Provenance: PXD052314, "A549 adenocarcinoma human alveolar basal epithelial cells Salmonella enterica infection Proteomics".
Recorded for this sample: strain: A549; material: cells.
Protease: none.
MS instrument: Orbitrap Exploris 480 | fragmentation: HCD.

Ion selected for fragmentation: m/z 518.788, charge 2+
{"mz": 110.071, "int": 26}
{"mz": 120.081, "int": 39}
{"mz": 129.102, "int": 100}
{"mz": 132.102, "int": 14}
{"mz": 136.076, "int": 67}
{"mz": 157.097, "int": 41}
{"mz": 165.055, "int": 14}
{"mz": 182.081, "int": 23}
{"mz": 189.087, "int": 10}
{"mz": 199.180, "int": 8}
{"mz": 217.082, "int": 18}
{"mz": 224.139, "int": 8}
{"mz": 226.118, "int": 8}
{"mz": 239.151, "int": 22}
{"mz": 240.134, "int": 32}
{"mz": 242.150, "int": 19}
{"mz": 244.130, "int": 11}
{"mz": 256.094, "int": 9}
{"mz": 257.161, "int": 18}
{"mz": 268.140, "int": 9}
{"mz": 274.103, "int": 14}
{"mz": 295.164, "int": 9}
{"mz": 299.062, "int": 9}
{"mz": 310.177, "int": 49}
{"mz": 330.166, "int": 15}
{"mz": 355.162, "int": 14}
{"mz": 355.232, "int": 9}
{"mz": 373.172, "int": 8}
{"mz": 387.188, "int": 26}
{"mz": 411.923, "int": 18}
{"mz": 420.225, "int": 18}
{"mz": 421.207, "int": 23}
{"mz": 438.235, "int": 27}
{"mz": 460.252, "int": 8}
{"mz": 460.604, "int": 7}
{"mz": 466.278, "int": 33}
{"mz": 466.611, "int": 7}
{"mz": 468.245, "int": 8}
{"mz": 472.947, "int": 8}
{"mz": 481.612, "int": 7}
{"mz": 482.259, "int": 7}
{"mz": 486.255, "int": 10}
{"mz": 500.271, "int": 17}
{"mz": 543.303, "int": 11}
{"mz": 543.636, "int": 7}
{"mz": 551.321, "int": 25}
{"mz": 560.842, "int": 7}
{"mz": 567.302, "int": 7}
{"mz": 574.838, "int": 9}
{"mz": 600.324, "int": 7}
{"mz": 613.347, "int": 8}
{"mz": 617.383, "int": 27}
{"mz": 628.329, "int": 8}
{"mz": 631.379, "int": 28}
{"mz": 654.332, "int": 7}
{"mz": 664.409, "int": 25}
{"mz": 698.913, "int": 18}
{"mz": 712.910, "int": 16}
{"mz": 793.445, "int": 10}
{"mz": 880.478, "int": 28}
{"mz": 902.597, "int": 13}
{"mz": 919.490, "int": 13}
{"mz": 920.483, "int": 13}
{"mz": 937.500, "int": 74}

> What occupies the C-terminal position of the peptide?
Tyrosine [Y].

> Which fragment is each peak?
* 182.081 = y(1) +Y
* 310.177 = y(2) +K
* 438.235 = y(3) +Q
* 551.321 = y(4) +I
* 664.409 = y(5) +L
* 793.445 = y(6) +E
* 880.478 = y(7) +S
* 937.500 = y(8) +G
* 157.097 = b(2) +VG
* 244.130 = b(3) +S
* 373.172 = b(4) +E
* 486.255 = b(5) +L
* 420.225 = y(3)-H2O
* 421.207 = y(3)-NH3
* 919.490 = y(8)-H2O
* 460.252 = y(8)-H2O 2+
* 226.118 = b(3)-H2O
* 355.162 = b(4)-H2O
* 468.245 = b(5)-H2O
* 129.102 = a(2)
* 189.087 = internal SE-CO
* 217.082 = internal SE
* 242.150 = internal IQ
* 256.094 = internal GSE-H2O
* 257.161 = internal QK
* 274.103 = internal GSE
* 330.166 = internal SEL
* 355.232 = internal LIQ
* 387.188 = internal GSEL
* 136.076 = Imm-Y

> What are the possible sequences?
VGSELIQKY
ID confidence: confident

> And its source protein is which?
26S proteasome regulatory subunit 4 (PSMC1, P62191, Homo sapiens), residues 251 to 259.

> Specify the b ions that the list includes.
b2, b3, b4 and b5.

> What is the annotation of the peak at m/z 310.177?
The annotation at m/z 310.177 is y(2), which stands for the last 2 residues (KY), charge 1+.

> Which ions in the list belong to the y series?
y1, y2, y3, y4, y5, y6, y7 and y8.